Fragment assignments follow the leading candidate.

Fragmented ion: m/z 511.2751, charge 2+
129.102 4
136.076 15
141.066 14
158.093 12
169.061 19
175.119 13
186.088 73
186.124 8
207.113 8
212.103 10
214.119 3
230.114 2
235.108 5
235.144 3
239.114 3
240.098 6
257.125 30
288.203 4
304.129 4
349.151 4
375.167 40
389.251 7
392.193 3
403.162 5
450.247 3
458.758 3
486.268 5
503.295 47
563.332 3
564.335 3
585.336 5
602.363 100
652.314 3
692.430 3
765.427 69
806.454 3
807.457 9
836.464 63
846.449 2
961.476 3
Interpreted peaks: 602.36 is y5, 186.09 is b2, 765.43 is y6, 836.46 is y7, 503.30 is y4, 257.13 is b3, 169.06 is b2-NH3, 136.08 is Imm-Y, 175.12 is y1, 158.09 is a2, 186.12 is VN-CO internal, 207.11 is AY-CO internal, 389.25 is y3, 240.10 is b3-NH3, 486.27 is y4-NH3, 585.34 is y5-NH3, 235.11 is AY internal, 403.16 is b4-NH3, 288.20 is y2, 349.15 is NAY internal, 214.12 is VN internal, 239.11 is b3-H2O
Peptide: ANAYVNTLR (99%)
Mods: none
Molecular formula: C44H72N14O14
Monoisotopic mass: 1020.5352 Da
Error: +0.4 ppm
Intensity explained: 81%
Cleavages seen: 7 of 8
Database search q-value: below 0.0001
Protein: Periplasmic protein (SMUL_0841, A0AA86AKW7)
Neutral mass: 1020.536 Da

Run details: The study covers Sulfurospirillum multivorans and Sulfurospirillum cavolei NBRC 109482. Sample conditions: material: cells; extract: crude extract, short SDS gel cleanup. Proteins were cut into peptides with trypsin. Recorded with HCD fragmentation (instrument: Orbitrap Fusion).